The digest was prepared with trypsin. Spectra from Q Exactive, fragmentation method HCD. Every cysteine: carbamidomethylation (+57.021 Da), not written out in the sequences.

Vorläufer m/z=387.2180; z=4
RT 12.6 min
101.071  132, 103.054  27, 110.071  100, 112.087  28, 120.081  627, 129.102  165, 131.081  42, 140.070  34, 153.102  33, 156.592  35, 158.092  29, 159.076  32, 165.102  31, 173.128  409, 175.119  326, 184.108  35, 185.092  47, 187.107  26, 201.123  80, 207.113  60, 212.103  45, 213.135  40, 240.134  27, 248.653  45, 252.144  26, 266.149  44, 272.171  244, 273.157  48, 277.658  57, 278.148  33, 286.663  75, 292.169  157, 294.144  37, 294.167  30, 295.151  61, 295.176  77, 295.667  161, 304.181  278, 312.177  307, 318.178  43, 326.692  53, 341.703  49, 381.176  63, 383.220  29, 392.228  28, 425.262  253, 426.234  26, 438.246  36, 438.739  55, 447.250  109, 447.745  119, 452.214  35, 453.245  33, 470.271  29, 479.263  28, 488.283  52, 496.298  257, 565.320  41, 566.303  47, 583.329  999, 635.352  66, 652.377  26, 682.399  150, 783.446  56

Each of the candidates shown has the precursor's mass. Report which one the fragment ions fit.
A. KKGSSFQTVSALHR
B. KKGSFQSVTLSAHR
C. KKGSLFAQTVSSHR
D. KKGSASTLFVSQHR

Answer: A
b and y ions with a match: 17 for A, 9 for B, 5 for C and 4 for D.

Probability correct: 99%
Matched peaks: y5 583.329, imm(F) 120.081, int(TV-CO) 173.128, y1 175.119, y2 312.177, y4 496.298, y3 425.262, b2++ 129.102, y5++ 292.169, y6 682.399, imm(Q) 101.071, y8-NH3++ 447.745, y8-H2O++ 447.250, imm(H) 110.071, int(TV) 201.123, b6 635.352, y2-NH3 295.151, y7 783.446, b5 488.283, y6++ 341.703, int(KGS) 273.157, y5-NH3 566.303, y4++ 248.653, b6++ 318.178, int(SA-CO) 131.081, y5-H2O 565.320, y3++ 213.135, y2++ 156.592, int(SA) 159.076, y2-H2O 294.167, y1-NH3 158.092, b5-H2O 470.271, y7-H2O++ 383.220, y7++ 392.228, imm(R-NH3) 112.087, int(VS) 187.107